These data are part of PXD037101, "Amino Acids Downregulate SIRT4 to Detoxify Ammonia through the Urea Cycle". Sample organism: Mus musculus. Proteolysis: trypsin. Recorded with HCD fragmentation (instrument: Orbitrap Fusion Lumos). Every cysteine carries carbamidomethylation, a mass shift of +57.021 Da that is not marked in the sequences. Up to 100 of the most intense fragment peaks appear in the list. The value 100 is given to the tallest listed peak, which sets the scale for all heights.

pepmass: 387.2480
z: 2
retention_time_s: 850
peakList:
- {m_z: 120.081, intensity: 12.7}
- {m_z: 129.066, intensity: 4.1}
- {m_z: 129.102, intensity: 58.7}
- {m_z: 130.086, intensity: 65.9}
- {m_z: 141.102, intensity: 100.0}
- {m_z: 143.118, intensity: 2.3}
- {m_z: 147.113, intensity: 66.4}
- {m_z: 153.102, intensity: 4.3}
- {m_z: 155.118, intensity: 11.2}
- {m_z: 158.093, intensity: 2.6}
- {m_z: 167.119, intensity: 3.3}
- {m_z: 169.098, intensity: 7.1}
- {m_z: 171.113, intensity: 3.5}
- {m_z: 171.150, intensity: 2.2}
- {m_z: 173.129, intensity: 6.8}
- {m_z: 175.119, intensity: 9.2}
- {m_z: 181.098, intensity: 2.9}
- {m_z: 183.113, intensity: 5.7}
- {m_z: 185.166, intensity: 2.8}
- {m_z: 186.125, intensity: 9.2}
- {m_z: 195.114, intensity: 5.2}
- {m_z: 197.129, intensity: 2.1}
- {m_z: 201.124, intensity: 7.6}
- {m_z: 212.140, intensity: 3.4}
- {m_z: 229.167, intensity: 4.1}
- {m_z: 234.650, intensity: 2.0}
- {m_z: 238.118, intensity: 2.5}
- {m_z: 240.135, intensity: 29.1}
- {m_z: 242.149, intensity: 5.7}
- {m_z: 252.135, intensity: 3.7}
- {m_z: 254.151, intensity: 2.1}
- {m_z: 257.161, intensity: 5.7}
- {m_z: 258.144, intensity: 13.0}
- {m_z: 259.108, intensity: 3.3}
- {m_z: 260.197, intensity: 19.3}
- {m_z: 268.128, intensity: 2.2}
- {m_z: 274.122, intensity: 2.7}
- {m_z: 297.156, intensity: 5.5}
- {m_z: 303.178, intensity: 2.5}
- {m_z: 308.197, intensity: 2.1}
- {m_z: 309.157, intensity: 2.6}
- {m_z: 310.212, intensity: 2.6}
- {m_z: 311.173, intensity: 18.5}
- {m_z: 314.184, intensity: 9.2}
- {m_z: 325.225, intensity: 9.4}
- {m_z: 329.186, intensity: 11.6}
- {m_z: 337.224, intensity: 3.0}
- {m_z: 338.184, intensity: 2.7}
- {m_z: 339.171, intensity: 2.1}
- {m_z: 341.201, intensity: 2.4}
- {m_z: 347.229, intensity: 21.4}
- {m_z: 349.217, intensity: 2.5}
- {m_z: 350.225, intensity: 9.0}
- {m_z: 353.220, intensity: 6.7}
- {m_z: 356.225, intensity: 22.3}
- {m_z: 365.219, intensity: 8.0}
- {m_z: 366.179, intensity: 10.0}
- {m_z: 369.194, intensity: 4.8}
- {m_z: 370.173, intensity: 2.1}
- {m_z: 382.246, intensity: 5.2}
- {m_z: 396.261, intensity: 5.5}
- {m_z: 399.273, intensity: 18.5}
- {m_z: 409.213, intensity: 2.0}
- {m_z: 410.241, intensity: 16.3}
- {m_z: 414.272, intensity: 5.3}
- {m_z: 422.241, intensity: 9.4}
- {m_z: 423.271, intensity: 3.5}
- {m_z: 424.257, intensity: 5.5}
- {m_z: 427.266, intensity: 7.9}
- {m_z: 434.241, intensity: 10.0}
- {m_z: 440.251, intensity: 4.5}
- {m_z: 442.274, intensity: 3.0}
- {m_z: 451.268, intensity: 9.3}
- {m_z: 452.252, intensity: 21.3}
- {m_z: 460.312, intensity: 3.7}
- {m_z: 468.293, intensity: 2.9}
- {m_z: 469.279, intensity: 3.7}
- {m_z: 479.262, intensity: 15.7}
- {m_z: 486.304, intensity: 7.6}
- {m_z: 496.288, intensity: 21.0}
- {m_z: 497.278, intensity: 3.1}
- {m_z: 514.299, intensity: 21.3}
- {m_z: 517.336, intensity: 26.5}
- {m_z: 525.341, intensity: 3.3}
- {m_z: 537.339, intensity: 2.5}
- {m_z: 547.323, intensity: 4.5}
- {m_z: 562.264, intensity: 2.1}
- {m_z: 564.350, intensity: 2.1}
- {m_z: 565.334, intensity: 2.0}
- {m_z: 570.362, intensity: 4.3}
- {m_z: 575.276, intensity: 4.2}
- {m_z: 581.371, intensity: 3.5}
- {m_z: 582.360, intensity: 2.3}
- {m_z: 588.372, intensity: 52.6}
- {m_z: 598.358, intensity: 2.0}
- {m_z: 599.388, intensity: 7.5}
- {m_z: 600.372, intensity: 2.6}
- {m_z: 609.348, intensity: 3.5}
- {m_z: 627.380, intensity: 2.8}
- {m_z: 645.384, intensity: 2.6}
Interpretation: KQVASIK
P(correct): 50%
Other candidates: KQVASLK (confidence 50%)
Measured neutral mass: 772.481 Da
Assigned peaks, assuming the first:
147.113	y1
260.197	y2
347.229	y3
517.336	y5
257.161	b2
356.225	b3
427.266	b4
514.299	b5
627.380	b6
129.102	y1-H2O
130.086	y1-NH3
201.124	y4-NH3++
240.135	b2-NH3
410.241	b4-NH3
496.288	b5-H2O
497.278	b5-NH3
229.167	a2
399.273	a4
486.304	a5
599.388	a6
258.144	int VAS